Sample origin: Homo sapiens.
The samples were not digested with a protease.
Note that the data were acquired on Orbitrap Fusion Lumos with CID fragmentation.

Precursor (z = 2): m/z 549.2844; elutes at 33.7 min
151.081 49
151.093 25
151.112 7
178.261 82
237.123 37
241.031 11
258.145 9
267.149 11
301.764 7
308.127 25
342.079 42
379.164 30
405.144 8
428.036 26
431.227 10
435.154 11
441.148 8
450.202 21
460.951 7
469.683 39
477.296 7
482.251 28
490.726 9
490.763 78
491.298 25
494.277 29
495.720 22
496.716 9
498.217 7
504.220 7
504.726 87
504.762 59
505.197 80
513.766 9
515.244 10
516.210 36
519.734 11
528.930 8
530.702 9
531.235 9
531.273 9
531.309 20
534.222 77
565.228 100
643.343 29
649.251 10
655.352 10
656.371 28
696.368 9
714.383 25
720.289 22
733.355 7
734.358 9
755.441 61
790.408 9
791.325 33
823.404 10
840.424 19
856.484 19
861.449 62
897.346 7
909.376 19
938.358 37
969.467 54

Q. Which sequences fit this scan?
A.
1. KEQEKAFFA (confident)

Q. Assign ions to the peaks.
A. y2 at 237.123 | b2 at 258.145 | b7^2 at 431.227 | int. KAFF at 494.277 | b4-NH3 at 498.217 | b8^2 at 504.762 | b4 at 515.244 | b5 at 643.343 | b6-H2O at 696.368 | b6 at 714.383 | y7-NH3 at 823.404 | y7 at 840.424 | b7 at 861.449 | y8 at 969.467

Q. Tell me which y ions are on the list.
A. y2, y7 and y8.

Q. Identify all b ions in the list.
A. b2, b4, b5, b6, b7 and b8.